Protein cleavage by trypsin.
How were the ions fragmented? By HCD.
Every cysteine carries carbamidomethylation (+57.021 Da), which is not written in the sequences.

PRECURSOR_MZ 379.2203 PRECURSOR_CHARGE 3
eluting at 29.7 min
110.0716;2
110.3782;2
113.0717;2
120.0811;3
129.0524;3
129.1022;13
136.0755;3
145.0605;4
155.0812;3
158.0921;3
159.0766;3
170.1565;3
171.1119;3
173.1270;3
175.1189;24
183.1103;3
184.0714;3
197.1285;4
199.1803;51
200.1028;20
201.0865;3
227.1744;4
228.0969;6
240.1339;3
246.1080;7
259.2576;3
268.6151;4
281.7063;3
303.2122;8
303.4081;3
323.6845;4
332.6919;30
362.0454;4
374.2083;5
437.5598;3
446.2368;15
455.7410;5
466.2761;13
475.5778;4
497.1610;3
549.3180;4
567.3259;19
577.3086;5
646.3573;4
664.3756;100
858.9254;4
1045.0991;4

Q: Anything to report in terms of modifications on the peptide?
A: No, nothing to report.

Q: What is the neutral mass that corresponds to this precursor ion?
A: Take the m/z, subtract 1.00728, multiply what remains by 3, and you get 1134.639 Da.

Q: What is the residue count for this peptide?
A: A total of 10 residues.

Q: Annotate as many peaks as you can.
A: 175.1189 (y1 +R), 303.2122 (y2 +K), 466.2761 (y3 +Y), 567.3259 (y4 +T), 664.3756 (y5 +P), 332.6919 (y5++), 227.1744 (b2 +IL), 158.0921 (y1-NH3), 549.3180 (y4-H2O), 646.3573 (y5-H2O), 323.6845 (y5-H2O++), 374.2083 (y6-H2O++), 446.2368 (y8-H2O++), 199.1803 (a2), 145.0605 (internal SG), 159.0766 (internal GT), 228.0969 (internal SGT-H2O), 246.1080 (internal SGT), 136.0755 (immonium Y)

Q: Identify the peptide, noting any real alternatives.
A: ILSGTPTYKR - 0.99

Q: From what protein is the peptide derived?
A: Zinc finger protein 597 (ZNF597, Q96LX8), residues 105 to 114.

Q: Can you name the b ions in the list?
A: b2.

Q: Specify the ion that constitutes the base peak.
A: The peak at m/z 664.3756 comes from y5, that is, the last 5 residues (PTYKR), charge 1+.